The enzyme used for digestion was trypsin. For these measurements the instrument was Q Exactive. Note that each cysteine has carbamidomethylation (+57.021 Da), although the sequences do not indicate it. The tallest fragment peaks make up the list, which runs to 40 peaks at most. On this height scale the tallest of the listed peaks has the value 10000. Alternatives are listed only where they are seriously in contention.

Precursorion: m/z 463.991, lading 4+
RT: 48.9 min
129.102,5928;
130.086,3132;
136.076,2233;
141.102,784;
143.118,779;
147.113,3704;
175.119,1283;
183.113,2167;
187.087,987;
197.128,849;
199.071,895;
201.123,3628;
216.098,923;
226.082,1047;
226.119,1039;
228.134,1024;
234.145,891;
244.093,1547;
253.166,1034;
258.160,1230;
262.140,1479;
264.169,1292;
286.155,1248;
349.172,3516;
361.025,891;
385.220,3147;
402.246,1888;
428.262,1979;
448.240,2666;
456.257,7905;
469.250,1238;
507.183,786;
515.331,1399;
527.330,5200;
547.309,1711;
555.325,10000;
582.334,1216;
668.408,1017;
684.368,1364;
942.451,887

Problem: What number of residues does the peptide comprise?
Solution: 16 residues in total.

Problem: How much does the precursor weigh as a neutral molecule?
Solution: By the relation M = (m/z − 1.00728) × 4, M is 1851.935 Da.

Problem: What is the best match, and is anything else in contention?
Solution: {"IRDAVLNEEEHVVSDK": "firm, 99%"}

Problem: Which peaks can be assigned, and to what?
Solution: y1 (147.113); y2 (262.140); y3 (349.172); y4 (448.240); y5 (547.309); y6 (684.368); y8 (942.451); b3 (385.220); b4 (456.257); b5 (555.325); b6 (668.408); y1-H2O (129.102); y1-NH3 (130.086); b2-NH3 (253.166); a4 (428.262); a5 (527.330); int NE-CO (216.098); int NE-H2O (226.082); int LN (228.134); int NE (244.093)

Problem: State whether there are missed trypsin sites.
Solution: 1 in total, after R2.

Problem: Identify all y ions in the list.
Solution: y1, y2, y3, y4, y5, y6 and y8.

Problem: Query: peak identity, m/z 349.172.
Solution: Ion: y3. m/z: 349.172. Corresponds to the last 3 residues (SDK), charge 1+.